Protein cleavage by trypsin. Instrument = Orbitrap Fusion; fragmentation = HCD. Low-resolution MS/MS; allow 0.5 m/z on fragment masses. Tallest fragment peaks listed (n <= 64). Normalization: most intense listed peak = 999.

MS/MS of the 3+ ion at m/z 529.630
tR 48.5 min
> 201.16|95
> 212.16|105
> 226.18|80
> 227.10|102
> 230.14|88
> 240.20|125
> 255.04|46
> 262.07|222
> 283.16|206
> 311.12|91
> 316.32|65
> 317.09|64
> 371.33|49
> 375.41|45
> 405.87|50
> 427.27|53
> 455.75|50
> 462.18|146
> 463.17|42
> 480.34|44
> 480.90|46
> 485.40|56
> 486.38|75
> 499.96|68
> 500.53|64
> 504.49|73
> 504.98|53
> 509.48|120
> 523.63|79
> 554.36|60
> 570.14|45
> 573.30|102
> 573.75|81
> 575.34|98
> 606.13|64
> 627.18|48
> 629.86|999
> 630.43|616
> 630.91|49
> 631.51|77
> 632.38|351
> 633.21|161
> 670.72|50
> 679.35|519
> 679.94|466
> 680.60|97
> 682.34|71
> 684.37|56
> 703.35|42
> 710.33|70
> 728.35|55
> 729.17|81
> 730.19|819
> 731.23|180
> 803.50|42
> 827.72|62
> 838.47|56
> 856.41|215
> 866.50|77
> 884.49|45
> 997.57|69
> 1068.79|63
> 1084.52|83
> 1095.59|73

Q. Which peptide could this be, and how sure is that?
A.
#1 GATVIREEVGLSLDK, 99%

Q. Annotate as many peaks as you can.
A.
y2 +DK 262.07
y4 +SL 462.18
y5 +L 575.34
y6 +G 632.38
y10++ 573.30
y11++ +I 629.86
y12++ +V 679.35
y13++ +T 730.19
b3 +GAT 230.14
b8 856.41
b3-H2O 212.16
b4-H2O 311.12
b7-NH3 710.33
y4 isotope 463.17
y6 isotope 633.21